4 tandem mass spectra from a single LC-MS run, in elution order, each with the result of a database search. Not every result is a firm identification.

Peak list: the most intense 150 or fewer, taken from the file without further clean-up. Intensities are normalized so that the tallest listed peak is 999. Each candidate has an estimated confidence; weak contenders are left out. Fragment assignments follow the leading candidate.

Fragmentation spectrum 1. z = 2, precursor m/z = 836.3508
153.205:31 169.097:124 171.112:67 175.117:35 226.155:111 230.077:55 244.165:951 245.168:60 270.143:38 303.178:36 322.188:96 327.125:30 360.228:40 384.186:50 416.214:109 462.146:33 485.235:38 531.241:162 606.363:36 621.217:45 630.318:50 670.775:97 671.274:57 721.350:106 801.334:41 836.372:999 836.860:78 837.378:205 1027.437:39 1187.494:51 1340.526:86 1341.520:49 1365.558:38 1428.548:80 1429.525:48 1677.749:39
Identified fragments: nothing assigned
Candidate: unassigned
Measured neutral mass: 1670.687 Da

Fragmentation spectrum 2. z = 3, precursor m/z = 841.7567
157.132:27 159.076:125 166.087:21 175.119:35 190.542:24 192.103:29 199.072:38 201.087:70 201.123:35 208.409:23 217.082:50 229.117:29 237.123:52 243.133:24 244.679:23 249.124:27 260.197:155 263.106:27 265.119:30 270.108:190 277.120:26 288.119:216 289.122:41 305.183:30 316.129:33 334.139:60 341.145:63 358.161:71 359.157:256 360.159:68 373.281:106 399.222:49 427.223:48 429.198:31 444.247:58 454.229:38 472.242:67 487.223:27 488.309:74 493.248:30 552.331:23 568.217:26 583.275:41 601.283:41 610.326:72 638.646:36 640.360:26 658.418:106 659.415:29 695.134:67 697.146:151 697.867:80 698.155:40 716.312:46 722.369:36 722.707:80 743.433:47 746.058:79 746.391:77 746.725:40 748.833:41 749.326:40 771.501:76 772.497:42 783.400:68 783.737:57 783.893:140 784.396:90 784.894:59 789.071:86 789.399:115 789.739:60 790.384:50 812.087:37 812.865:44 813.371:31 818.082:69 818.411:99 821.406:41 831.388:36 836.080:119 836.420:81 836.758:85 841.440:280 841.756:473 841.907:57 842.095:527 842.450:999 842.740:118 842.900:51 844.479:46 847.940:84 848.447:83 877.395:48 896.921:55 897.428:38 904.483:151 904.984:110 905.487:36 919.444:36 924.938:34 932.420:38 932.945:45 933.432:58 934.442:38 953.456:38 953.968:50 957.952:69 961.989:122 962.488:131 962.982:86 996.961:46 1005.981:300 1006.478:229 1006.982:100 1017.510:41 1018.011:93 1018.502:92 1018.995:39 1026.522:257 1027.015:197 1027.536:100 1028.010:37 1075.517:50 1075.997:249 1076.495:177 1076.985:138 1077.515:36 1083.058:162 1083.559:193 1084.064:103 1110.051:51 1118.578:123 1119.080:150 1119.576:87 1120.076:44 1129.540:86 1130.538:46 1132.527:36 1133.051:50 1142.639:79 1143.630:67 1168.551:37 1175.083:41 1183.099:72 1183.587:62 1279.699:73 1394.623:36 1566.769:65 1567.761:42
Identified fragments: nothing assigned
Candidate: not identified
Measured neutral mass: 2522.248 Da

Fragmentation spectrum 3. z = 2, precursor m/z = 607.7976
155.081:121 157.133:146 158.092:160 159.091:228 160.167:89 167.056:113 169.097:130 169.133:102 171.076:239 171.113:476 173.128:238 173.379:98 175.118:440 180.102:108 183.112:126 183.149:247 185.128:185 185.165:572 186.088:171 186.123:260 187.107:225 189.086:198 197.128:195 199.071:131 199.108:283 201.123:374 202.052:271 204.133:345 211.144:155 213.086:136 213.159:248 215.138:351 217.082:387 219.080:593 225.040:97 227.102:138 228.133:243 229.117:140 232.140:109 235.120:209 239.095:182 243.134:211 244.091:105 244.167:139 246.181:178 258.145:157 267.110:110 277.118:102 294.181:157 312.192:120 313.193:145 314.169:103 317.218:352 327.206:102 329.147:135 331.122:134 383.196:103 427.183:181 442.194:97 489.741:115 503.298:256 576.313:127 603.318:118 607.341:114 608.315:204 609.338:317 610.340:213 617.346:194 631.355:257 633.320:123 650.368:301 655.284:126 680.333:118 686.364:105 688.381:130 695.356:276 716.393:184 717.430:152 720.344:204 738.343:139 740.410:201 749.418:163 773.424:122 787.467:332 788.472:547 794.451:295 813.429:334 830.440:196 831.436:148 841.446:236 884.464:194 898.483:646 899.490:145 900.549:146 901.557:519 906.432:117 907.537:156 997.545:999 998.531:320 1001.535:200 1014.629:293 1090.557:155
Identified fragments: nothing assigned
Candidate: unassigned
Measured neutral mass: 1213.581 Da

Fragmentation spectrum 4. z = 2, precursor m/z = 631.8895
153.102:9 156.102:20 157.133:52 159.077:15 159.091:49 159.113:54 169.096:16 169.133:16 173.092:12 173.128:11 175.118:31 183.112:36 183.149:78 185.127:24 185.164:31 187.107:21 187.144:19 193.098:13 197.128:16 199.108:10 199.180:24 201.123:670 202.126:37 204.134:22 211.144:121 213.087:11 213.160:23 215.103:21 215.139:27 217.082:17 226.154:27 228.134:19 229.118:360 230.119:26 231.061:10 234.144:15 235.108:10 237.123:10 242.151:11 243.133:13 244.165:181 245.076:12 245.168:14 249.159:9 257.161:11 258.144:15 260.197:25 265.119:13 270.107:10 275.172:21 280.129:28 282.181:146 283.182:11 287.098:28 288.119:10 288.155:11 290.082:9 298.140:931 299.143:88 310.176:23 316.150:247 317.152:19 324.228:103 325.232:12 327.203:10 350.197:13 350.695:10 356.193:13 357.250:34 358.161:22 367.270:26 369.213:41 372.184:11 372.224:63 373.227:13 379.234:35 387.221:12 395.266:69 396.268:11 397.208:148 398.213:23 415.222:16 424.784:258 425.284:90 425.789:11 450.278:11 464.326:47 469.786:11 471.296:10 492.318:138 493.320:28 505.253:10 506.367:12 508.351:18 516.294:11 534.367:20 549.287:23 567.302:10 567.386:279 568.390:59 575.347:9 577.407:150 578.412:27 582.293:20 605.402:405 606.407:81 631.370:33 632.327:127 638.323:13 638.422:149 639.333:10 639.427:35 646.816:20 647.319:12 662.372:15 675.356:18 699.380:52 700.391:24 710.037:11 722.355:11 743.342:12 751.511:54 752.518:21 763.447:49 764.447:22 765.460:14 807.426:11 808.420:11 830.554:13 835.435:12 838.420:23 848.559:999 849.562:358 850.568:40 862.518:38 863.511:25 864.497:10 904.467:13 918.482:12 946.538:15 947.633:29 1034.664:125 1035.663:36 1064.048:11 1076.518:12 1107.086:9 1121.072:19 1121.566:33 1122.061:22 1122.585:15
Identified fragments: nothing assigned
Candidate: not identified
Measured neutral mass: 1261.764 Da

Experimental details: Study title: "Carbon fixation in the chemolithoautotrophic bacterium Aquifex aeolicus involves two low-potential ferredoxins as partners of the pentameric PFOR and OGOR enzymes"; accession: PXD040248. The sample was obtained from Aquifex aeolicus. Experimental condition: strain: VF5; material: cells; medium: SME mineral medium with thiosulfate under H2/CO2; time: late exponential phase; extract: total protein extract (5% SDS), S-Trap digestion. Proteins were subjected to digestion with trypsin. Setup: Q Exactive, HCD.